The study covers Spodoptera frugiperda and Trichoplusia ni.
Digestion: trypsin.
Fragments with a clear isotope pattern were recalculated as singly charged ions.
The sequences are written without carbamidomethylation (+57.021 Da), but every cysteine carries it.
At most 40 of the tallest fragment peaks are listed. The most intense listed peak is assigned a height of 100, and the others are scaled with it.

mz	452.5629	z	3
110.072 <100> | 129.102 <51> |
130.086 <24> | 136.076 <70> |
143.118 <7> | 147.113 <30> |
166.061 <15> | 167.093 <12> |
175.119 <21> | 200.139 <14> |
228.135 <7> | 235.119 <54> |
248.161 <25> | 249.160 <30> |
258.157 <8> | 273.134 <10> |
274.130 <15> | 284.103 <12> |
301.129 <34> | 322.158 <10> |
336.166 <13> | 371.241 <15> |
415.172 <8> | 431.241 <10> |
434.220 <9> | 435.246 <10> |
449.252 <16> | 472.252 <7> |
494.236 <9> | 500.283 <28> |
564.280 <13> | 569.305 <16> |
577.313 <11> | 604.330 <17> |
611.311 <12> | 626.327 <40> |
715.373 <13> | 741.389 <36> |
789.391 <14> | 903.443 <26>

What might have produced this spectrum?
  HPTLQSQEIM(+15.99)R (99%)

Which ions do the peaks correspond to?
immonium H = 110.072, b2+ = 235.119, y4-CH4SO+ = 500.283, b8-H2O+ = 903.443, y1+ = 175.119, b4+ = 449.252, y4-NH3++ = 274.130, y3-CH4SO+ = 371.241, b3+ = 336.166, y6-CH4SO+ = 715.373, y4+ = 564.280, b5+ = 577.313, b4-H2O+ = 431.241, y3+ = 435.246, y2+ = 322.158, y2-CH4SO+ = 258.157